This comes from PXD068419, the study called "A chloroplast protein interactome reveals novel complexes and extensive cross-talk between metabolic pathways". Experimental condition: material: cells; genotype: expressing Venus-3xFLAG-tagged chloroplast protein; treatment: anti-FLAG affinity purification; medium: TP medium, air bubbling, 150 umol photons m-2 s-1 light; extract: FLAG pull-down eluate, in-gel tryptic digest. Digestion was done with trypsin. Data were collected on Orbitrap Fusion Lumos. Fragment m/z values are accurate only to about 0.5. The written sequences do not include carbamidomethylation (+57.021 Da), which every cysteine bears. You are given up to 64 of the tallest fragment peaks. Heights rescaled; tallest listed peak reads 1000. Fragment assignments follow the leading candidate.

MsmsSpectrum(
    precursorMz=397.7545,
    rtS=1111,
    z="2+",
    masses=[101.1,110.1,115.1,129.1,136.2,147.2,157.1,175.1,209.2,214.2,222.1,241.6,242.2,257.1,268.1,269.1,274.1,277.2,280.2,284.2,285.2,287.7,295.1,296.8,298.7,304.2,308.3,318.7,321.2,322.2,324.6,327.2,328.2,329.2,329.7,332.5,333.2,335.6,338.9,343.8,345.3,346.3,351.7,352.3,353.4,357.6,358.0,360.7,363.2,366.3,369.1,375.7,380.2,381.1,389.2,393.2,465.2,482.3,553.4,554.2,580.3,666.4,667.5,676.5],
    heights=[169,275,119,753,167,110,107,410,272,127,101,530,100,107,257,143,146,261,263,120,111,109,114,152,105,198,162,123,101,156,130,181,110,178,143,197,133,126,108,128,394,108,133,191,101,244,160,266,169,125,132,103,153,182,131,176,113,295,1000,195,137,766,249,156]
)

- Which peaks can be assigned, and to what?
    175.1 y1 +R
  274.1 y2 +V
  345.3 y3 +A
  482.3 y4 +H
  241.6 y4^2
  553.4 y5 +A
  666.4 y6 +L
  242.2 b2 +KL
  157.1 y1-H2O
  101.1 a1
  214.2 a2
  110.1 immonium H
  554.2 y5 iso1
  667.5 y6 iso1

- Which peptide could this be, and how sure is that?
  KLAHAVR
Confidence: very strong

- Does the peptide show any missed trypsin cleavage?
  No cut occurred after K1, so the count is 1.

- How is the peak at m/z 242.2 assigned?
  The peak at m/z 242.2 is assigned to b2, which represents the first 2 residues (KL), charge 1+.